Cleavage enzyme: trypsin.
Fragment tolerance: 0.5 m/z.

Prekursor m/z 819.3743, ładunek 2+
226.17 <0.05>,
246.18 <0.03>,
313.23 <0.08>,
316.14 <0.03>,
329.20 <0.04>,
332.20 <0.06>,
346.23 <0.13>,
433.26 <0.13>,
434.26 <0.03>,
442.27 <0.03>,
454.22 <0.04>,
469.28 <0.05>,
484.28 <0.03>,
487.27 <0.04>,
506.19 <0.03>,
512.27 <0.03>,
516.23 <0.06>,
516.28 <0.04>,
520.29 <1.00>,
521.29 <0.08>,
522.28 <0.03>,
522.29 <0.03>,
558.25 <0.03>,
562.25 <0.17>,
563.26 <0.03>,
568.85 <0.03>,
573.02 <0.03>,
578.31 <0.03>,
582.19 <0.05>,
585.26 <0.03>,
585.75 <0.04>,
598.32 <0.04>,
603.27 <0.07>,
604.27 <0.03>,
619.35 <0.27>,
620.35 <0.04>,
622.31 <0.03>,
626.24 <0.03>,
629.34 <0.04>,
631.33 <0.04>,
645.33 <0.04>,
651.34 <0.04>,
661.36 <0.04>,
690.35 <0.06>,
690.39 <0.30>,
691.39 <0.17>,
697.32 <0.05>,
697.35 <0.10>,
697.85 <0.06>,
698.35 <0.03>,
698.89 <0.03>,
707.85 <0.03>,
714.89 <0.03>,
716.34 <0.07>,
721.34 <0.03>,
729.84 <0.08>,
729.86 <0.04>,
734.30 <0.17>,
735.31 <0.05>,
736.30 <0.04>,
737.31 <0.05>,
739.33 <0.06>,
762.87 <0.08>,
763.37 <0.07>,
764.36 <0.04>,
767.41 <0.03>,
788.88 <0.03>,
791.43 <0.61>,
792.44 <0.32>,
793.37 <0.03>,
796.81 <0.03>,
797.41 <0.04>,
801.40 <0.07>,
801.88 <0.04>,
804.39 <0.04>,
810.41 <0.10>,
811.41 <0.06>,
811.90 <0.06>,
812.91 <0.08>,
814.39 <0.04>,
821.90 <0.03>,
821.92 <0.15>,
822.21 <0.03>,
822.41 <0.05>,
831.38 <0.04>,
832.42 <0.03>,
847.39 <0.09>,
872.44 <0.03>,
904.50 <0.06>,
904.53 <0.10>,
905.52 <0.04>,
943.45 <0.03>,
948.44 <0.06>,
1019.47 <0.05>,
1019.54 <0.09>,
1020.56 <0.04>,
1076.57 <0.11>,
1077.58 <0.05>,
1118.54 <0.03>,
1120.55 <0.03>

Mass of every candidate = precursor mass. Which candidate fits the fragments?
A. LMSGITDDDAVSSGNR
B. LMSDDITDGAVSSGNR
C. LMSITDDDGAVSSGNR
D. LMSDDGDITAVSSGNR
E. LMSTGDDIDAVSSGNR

D, that is, LMSDDGDITAVSSGNR. Matched ions (b and y): 13 for A, 13 for B, 12 for C, 18 for D and 12 for E.

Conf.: confident
Peak identities: 329.20: y3-17, 332.20: b3, 346.23: y3, 433.26: y4, 434.26: y4 13C, 520.29: y5, 521.29: y5 13C, 562.25: b5, 563.26: b5 13C, 619.35: y6 or b6, 690.39: y7, 691.39: y7 13C, 697.35: y14^2, 716.34: b7-18, 734.30: b7, 735.31: b7 13C, 762.87: y15^2, 791.43: y8, 792.44: y8 13C, 810.41: precursor-18^2, 847.39: b8, 904.53: y9, 905.52: y9 13C, 948.44: b9, 1019.54: y10, 1020.56: y10 13C, 1076.57: y11, 1077.58: y11 13C, 1118.54: b11